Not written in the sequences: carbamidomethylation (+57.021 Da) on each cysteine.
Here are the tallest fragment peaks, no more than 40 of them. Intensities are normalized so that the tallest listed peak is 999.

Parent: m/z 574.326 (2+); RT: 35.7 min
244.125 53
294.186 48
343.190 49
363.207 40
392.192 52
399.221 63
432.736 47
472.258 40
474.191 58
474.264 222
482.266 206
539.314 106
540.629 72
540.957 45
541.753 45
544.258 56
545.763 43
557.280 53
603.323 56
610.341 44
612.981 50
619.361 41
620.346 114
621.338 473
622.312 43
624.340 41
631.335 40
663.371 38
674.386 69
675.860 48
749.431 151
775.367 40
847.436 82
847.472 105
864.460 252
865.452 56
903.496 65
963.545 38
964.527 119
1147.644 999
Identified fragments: {"b4": 399.22, "y7 2+": 432.74, "y4": 474.26, "y8 2+": 482.27, "y5-H2O": 603.32, "y5": 621.34, "b6": 674.39, "y6": 749.43, "y7-NH3": 847.44, "y7": 864.46, "p": 1147.64}
Suggested sequence: ALVDKFPTTR (confidence 65%); or AIVDKFPTTR (confidence 35%)

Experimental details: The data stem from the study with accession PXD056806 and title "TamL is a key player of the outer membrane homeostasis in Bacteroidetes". organism=Flavobacterium johnsoniae. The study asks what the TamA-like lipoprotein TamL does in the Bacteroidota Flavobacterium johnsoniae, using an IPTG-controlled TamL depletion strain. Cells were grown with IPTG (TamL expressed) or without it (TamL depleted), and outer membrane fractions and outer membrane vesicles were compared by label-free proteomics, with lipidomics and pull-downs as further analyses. Recorded for this sample: medium: CYE medium. The enzyme used for digestion was trypsin. Instrument: timsTOF Pro.